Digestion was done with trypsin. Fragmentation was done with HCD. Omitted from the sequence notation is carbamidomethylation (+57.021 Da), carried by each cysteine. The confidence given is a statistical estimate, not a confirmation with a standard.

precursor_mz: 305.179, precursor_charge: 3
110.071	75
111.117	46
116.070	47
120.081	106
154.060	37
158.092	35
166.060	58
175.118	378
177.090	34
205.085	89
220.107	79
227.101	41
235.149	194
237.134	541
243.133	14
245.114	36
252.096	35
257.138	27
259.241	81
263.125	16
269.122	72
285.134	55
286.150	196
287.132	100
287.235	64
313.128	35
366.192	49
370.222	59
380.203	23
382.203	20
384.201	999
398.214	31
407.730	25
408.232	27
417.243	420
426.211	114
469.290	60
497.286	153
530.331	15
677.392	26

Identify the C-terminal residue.
Arginine, R.

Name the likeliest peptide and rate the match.
VHFLLER
How sure: secure, 99%
Other possibilities: none

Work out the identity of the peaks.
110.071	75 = imm(H)
111.117	46 = none
116.070	47 = none
120.081	106 = imm(F)
154.060	37 = none
158.092	35 = y1-NH3+
166.060	58 = none
175.118	378 = y1+
177.090	34 = none
205.085	89 = none
220.107	79 = none
227.101	41 = none
235.149	194 = none
237.134	541 = b2+
243.133	14 = internal LE
245.114	36 = none
252.096	35 = none
257.138	27 = internal HF-CO
259.241	81 = none
263.125	16 = none
269.122	72 = none
285.134	55 = internal HF
286.150	196 = y2-H2O+
287.132	100 = y2-NH3+
287.235	64 = none
313.128	35 = none
366.192	49 = b3-H2O+
370.222	59 = none
380.203	23 = none
382.203	20 = none
384.201	999 = b3+
398.214	31 = internal HFL
407.730	25 = y6++
408.232	27 = none
417.243	420 = y3+
426.211	114 = none
469.290	60 = a4+
497.286	153 = b4+
530.331	15 = y4+
677.392	26 = y5+

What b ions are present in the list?
b2, b3 and b4.

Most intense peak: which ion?
The ion observed at m/z 384.201 is b3+. It represents the first 3 residues (VHF), charge 1+.